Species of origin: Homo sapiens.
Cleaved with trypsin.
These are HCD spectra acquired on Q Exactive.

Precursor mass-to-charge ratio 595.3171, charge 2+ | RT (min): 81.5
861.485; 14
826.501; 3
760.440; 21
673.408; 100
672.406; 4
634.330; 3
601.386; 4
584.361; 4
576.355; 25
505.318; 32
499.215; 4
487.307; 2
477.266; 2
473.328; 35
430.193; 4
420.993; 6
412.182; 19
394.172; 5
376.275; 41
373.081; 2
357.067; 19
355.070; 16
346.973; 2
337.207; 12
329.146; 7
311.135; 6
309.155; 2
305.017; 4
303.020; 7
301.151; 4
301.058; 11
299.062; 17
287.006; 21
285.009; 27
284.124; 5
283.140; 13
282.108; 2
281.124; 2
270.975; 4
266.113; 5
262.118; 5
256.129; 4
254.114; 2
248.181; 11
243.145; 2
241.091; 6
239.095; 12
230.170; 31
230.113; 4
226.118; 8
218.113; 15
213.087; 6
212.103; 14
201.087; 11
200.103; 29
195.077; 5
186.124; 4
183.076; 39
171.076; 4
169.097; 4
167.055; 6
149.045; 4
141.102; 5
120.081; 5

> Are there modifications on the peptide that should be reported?
Yes, the peptide is modified: acetylation on the N-terminus and a TMT 6/10/11-plex tag on K9.

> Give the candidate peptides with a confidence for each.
{"(+42.01)-SAQTSPAEK(+229.16)": "near certain"}

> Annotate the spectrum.
y1 = 376.28, y2 = 505.32, y3 = 576.36, y4 = 673.41, y4++ = 337.21, y5 = 760.44, y6 = 861.49, b2 = 201.09, b3 = 329.15, b4 = 430.19, y2-H2O = 487.31, b2-H2O = 183.08, b3-H2O = 311.14, b4-H2O = 412.18, b5-H2O = 499.22, a3 = 301.15, internal PA-CO = 141.10, internal PA = 169.10, internal AQ = 200.10, internal QT-H2O = 212.10, internal QT = 230.11, internal SPA = 256.13, cleaved tag = 230.17

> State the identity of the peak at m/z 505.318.
What appears at m/z 505.318 is y2, namely the last 2 residues (EK), charge 1+.

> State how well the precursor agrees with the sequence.
Expected m/z 595.3167; deviation +0.6 ppm.

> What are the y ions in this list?
y1, y2, y3, y4, y5 and y6.